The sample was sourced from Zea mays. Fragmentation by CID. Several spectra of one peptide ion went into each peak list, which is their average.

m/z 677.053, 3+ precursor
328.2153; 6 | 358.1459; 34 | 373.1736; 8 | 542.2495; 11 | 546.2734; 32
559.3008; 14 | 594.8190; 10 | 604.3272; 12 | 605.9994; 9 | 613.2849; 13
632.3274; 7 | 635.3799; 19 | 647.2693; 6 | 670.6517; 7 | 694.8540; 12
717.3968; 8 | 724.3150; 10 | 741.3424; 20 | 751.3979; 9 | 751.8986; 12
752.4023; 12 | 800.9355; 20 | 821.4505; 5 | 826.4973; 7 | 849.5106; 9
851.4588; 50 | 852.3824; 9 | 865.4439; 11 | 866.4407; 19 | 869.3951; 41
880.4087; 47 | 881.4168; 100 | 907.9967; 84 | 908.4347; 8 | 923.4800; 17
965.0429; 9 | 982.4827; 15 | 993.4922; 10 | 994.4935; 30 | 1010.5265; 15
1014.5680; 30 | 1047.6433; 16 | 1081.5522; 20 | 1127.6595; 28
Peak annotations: 907.9967 -> y16++, 851.4588 -> y15++, 869.3951 -> y7, 800.9355 -> y14++, 741.3424 -> y6, 1081.5522 -> y9, 1047.6433 -> b10, 982.4827 -> y8, 613.2849 -> y5, 694.8540 -> y12++, 752.4023 -> y13++ 2nd isotope, 751.8986 -> y13++ isotope, 542.2495 -> y4, 724.3150 -> y6-NH3, 751.3979 -> y13++, 849.5106 -> b8, 852.3824 -> y7-NH3, 328.2153 -> b3
Putative peptide: TLLTVIHAVVIQQAEEHK
Posterior probability: 99%
Not ruled out: n/a
Modifications: none; Chemical formula: C91H153N25O27; Calculated monoisotopic mass: 2028.1368 Da; Matched intensity: 42%; Bonds covered: 12 of 17; Residues whose order the peaks leave open: T1-L2, H7-A8, E15-K18